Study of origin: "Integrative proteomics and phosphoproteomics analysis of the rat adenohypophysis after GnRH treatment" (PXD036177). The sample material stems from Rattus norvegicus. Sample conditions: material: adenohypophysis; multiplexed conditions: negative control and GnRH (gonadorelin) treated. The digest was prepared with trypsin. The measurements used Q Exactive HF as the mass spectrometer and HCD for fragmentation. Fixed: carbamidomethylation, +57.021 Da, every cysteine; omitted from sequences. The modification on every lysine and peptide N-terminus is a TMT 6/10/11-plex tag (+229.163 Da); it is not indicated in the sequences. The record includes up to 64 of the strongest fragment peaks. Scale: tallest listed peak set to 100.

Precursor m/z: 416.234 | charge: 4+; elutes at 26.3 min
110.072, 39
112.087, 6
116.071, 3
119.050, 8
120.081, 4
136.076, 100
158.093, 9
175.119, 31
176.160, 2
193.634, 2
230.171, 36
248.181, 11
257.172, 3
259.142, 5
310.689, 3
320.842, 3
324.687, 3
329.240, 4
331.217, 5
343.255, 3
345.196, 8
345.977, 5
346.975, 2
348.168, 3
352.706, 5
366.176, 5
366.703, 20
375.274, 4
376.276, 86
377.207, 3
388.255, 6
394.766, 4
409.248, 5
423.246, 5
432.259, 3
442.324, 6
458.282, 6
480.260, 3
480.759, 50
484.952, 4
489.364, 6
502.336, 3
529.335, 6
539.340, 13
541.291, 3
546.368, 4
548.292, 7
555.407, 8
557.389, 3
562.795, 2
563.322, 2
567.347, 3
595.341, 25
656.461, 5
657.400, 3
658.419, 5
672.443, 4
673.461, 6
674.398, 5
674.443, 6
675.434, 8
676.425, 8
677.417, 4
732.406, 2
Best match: DIHHIDYYK, high, 99%
Explained intensity: 61%
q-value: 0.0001
Observed mass: 1660.907 Da
Stretches of unproven order: none
Identified fragments:
- y1 +K, 376.276
- y2 +Y, 539.340
- b1 +D, 345.196
- b2 +I, 458.282
- b3 +H, 595.341
- b4 +H, 732.406
- b4(2+), 366.703
- b5(2+) +I, 423.246
- b6(2+) +D, 480.759
- b6(3+), 320.842
- a3, 567.347
- internal-HID, 366.176
- Imm-H, 110.072
- Imm-Y, 136.076
- intact tag, 230.171